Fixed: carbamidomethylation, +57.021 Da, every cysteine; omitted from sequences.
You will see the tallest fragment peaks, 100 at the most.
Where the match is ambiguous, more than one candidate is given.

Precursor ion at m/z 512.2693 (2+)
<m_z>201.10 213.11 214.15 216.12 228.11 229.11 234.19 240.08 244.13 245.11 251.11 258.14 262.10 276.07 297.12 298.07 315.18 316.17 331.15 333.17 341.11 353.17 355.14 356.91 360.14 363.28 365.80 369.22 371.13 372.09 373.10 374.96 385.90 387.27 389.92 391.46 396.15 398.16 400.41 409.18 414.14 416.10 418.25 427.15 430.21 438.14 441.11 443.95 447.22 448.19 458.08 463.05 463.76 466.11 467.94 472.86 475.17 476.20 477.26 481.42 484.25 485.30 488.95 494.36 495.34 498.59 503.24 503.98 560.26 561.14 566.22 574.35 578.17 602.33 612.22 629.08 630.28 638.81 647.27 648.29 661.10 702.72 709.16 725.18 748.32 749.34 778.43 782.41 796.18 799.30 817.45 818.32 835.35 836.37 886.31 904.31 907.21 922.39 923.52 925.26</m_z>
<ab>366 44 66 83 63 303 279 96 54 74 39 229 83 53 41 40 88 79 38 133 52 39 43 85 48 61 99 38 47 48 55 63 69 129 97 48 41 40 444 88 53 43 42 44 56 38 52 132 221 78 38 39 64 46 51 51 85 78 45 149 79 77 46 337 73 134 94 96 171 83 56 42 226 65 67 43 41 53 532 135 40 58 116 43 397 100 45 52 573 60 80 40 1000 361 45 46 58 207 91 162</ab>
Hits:
#1 TSSTSLNVSK: firm
Modifications: none; Intensity explained: 36%; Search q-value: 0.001; Source protein: Probable peptidoglycan endopeptidase LytE (lytE, P54421); Location: 213-222; Protein's organism: Bacillus subtilis; Residues whose order the peaks leave open: S9-K10
Assigned peaks: 835.35: y(8) | 647.27: y(6) | 748.32: y(7) | 836.37: y(8) 13C | 234.19: y(2) | 447.22: y(4) | 922.39: y(9) | 560.26: y(5) | 648.29: y(6) 13C | 333.17: y(3) | 749.34: y(7) 13C | 503.24: prec-H2O(2+) | 923.52: y(9) 13C | 315.18: y(3)-H2O or y(6)-H2O(2+) | 561.14: y(5) 13C | 448.19: y(4) 13C | 276.07: b(3)

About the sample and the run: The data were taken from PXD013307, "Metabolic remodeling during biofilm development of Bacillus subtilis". Taxonomy: Bacillus subtilis subsp. subtilis NCIB 3610 = ATCC 6051 = DSM 10. Cleaved with trypsin. Fragmentation was carried out by HCD. Low-resolution MS/MS; allow 0.5 m/z on fragment masses.